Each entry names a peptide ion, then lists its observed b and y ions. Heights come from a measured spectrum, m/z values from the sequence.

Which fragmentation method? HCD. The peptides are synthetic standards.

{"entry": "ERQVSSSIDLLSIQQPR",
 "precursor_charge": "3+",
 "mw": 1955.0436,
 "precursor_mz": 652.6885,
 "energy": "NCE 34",
 "peaks": [[1315.685,30,"b12"],[1228.653,30,"b11"],[1115.569,220,"b10"],[1069.600,120,"y9"],[1002.485,810,"b9"],[954.573,60,"y8"],[887.458,60,"b8"],[841.489,310,"y7"],[774.374,220,"b7"],[728.405,1000,"y6"],[687.342,60,"b6"],[658.346,20,"b12++"],[641.373,260,"y5"],[600.310,60,"b5"],[558.288,30,"b10++"],[528.289,390,"y4"],[513.278,90,"b4"],[501.746,90,"b9++"],[414.210,10,"b3"],[400.230,150,"y3"],[286.151,20,"b2"],[272.172,190,"y2"],[175.119,110,"y1"]]}

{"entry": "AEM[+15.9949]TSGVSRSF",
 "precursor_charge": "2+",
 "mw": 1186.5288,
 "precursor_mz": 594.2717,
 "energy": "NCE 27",
 "peaks": [[1022.457,10,"b10"],[987.456,310,"y9"],[935.425,60,"b9"],[840.421,970,"y8"],[779.324,10,"b8"],[739.373,950,"y7"],[692.292,60,"b7"],[652.341,1000,"y6"],[595.320,200,"y5"],[593.224,40,"b6"],[558.753,90,"y10++"],[536.202,70,"b5"],[511.732,70,"b10++"],[496.251,760,"y4"],[494.232,630,"y9++"],[468.216,60,"b9++"],[449.170,140,"b4"],[409.219,130,"y3"],[348.122,370,"b3"],[253.118,90,"y2"],[201.087,350,"b2"],[166.086,40,"y1"]]}

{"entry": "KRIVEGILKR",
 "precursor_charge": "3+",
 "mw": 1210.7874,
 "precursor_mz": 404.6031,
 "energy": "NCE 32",
 "peaks": [[909.588,20,"b8"],[814.515,10,"y7"],[796.504,70,"b7"],[715.446,160,"y6"],[683.420,390,"b6"],[626.398,100,"b5"],[586.404,410,"y5"],[542.353,50,"y9++"],[529.382,110,"y4"],[497.356,70,"b4"],[416.298,1000,"y3"],[398.287,50,"b3"],[342.214,40,"b6++"],[303.214,370,"y2"],[293.705,110,"y5++"],[285.203,70,"b2"],[265.195,30,"y4++"],[249.182,20,"b4++"],[208.653,90,"y3++"],[199.647,20,"b3++"],[175.119,620,"y1"],[143.105,10,"b2++"]]}

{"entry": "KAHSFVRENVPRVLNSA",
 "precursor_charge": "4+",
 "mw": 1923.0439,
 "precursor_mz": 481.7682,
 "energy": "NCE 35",
 "peaks": [[874.489,30,"b15++"],[817.468,20,"b14++"],[794.434,80,"y14++"],[760.926,60,"b13++"],[756.436,70,"y7"],[750.918,60,"y13++"],[677.383,70,"y12++"],[659.383,20,"y6"],[633.341,20,"b11++"],[627.849,30,"y11++"],[612.339,200,"b16+++"],[584.815,70,"b10++"],[583.329,1000,"b15+++"],[575.645,20,"y15+++"],[545.314,700,"b14+++"],[535.281,420,"b9++"],[507.620,280,"b13+++"],[478.259,40,"b8++"],[474.597,170,"b12+++"],[424.230,30,"b4"],[413.738,20,"b7++"],[404.214,10,"y4"],[357.189,40,"b9+++"],[337.198,160,"b3"],[291.130,10,"y3"],[212.619,20,"b4++"],[200.139,130,"b2"],[177.087,710,"y2"],[169.103,30,"b3++"],[113.071,60,"b3+++"]]}

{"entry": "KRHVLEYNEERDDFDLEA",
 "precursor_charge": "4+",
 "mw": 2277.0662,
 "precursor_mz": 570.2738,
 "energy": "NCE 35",
 "peaks": [[1169.606,10,"b9"],[1030.495,50,"b16++"],[973.953,1000,"b15++"],[926.521,10,"b7"],[916.440,40,"b14++"],[842.906,170,"b13++"],[785.392,40,"b12++"],[763.457,80,"b6"],[727.879,20,"b11++"],[687.333,20,"b16+++"],[649.638,420,"b15+++"],[634.415,50,"b5"],[611.296,30,"b14+++"],[585.307,70,"b9++"],[562.273,230,"b13+++"],[523.930,20,"b12+++"],[521.331,30,"b4"],[520.785,100,"b8++"],[463.764,150,"b7++"],[422.262,30,"b3"],[382.232,210,"b6++"],[317.711,140,"b5++"],[285.203,50,"b2"],[261.169,50,"b4++"],[219.098,60,"y2"],[212.143,10,"b5+++"]]}

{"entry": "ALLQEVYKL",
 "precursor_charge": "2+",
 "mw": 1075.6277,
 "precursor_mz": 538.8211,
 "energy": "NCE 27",
 "peaks": [[1005.598,40,"y8"],[945.540,10,"b8"],[892.514,1000,"y7"],[817.445,80,"b7"],[779.430,600,"y6"],[654.382,110,"b6"],[651.371,460,"y5"],[555.314,80,"b5"],[522.329,160,"y4"],[503.303,70,"y8++"],[446.761,300,"y7++"],[426.271,50,"b4"],[423.260,240,"y3"],[390.219,60,"y6++"],[298.213,150,"b3"],[260.197,340,"y2"],[185.128,730,"b2"],[132.102,80,"y1"]]}

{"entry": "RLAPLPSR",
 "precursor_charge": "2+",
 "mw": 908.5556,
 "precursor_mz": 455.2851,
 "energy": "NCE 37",
 "peaks": [[753.462,630,"y7"],[735.451,150,"b7"],[648.419,30,"b6"],[640.378,620,"y6"],[569.341,570,"y5"],[551.366,1000,"b5"],[472.288,60,"y4"],[438.282,130,"b4"],[359.204,310,"y3"],[341.230,410,"b3"],[285.174,50,"y5++"],[270.192,70,"b2"],[262.151,40,"y2"],[219.645,110,"b4++"],[175.119,920,"y1"]]}

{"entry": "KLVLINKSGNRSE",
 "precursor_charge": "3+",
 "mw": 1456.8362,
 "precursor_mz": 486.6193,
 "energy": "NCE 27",
 "peaks": [[1004.512,30,"y9"],[891.428,90,"y8"],[809.561,30,"b7"],[777.385,70,"y7"],[681.466,50,"b6"],[665.378,990,"y12++"],[649.290,560,"y6"],[608.836,1000,"y11++"],[567.423,90,"b5"],[562.258,260,"y5"],[559.302,400,"y10++"],[505.237,40,"y4"],[502.760,160,"y9++"],[454.339,90,"b4"],[448.800,30,"b8++"],[446.218,110,"y8++"],[389.196,100,"y7++"],[341.255,60,"b3"],[325.149,80,"y6++"],[242.186,80,"b2"],[235.092,20,"y2"],[148.060,330,"y1"]]}

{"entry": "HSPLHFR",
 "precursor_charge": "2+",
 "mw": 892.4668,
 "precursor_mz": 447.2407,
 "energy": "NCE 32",
 "peaks": [[756.415,440,"y6"],[669.383,1000,"y5"],[459.246,100,"y3"],[378.711,30,"y6++"],[335.195,70,"y5++"],[322.187,30,"y2"],[225.098,640,"b2"],[175.119,180,"y1"]]}

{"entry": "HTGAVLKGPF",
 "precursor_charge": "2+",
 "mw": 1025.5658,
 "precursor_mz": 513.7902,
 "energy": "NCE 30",
 "peaks": [[889.514,410,"y9"],[788.466,470,"y8"],[764.441,160,"b8"],[707.420,310,"b7"],[660.408,70,"y6"],[579.325,350,"b6"],[561.340,340,"y5"],[466.241,310,"b5"],[448.255,410,"y4"],[431.251,220,"b9++"],[382.724,30,"b8++"],[367.172,140,"b4"],[320.160,720,"y3"],[263.139,870,"y2"],[239.114,1000,"b2"],[166.086,70,"y1"]]}

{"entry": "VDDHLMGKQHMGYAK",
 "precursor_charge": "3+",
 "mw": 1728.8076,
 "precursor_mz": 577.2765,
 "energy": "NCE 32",
 "peaks": [[1150.550,235,"y10"],[896.429,235,"b8"],[834.393,118,"y7"],[815.877,824,"y14++"],[792.358,294,"b14++"],[768.334,294,"b7"],[758.363,471,"y13++"],[756.840,471,"b13++"],[711.313,294,"b6"],[706.334,882,"y6"],[700.850,529,"y12++"],[646.797,118,"b11++"],[632.320,706,"y11++"],[581.277,471,"b10++"],[580.273,765,"b5"],[575.778,824,"y10++"],[569.275,706,"y5"],[510.258,294,"y9++"],[467.188,529,"b4"],[438.235,529,"y4"],[381.213,235,"y3"],[353.671,529,"y6++"],[330.130,118,"b3"],[218.150,294,"y2"],[215.103,294,"b2"],[147.113,1000,"y1"]]}

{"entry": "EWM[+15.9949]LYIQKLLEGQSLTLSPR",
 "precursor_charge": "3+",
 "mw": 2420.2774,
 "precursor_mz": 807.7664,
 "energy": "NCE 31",
 "peaks": [[1441.837,56,"y13"],[1334.718,93,"b10"],[1313.742,185,"y12"],[1221.634,93,"b9"],[1200.658,481,"y11"],[1087.574,833,"y10"],[1053.585,259,"y18++"],[980.067,204,"y17++"],[958.532,981,"y9"],[923.525,389,"y16++"],[901.510,222,"y8"],[852.396,130,"b6"],[841.994,259,"y15++"],[785.452,185,"y14++"],[773.452,1000,"y7"],[739.312,204,"b5"],[721.422,278,"y13++"],[686.420,593,"y6"],[611.320,37,"b9++"],[576.249,111,"b4"],[573.336,1000,"y5"],[472.288,426,"y4"],[463.165,389,"b3"],[359.204,574,"y3"],[316.129,185,"b2"],[272.172,315,"y2"],[175.119,185,"y1"]]}

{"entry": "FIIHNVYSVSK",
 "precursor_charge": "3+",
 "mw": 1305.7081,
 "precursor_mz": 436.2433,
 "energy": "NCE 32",
 "peaks": [[933.479,90,"y8"],[796.420,340,"y7"],[724.414,70,"b6"],[682.377,110,"y6"],[625.346,110,"b5"],[583.309,250,"y5"],[580.327,70,"y10++"],[523.785,200,"y9++"],[511.303,60,"b4"],[467.243,1000,"y8++"],[420.245,360,"y4"],[333.213,140,"y3"],[313.176,70,"b5++"],[261.160,130,"b2"],[256.155,20,"b4++"],[234.145,740,"y2"],[147.113,250,"y1"]]}